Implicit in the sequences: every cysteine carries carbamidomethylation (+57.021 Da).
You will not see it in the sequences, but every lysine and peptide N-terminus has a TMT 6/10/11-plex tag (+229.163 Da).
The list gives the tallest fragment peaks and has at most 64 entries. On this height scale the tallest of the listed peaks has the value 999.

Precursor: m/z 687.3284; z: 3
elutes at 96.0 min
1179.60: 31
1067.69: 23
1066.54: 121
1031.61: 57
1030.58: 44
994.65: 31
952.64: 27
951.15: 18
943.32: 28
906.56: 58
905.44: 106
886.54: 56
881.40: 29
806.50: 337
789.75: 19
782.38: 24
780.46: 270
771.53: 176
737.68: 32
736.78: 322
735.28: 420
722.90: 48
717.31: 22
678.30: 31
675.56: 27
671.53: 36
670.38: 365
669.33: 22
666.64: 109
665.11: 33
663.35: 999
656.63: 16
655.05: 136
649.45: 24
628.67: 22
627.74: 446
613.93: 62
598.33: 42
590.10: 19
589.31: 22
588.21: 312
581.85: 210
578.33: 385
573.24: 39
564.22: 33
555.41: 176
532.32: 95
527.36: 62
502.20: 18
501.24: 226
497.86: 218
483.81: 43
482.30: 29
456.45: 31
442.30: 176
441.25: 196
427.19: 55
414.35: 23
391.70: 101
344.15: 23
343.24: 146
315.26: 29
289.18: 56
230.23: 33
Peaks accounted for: no assignments
Possible identities: unidentified

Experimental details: Species of origin: Paratrimastix pyriformis. Sample details: material: cells; tmt channels: differential centrifugation subcellular fractions (LOPIT). Protease used: trypsin. Acquisition details: instrument Orbitrap Fusion, fragmentation CID. The fragment scans are low resolution (about ±0.5 m/z).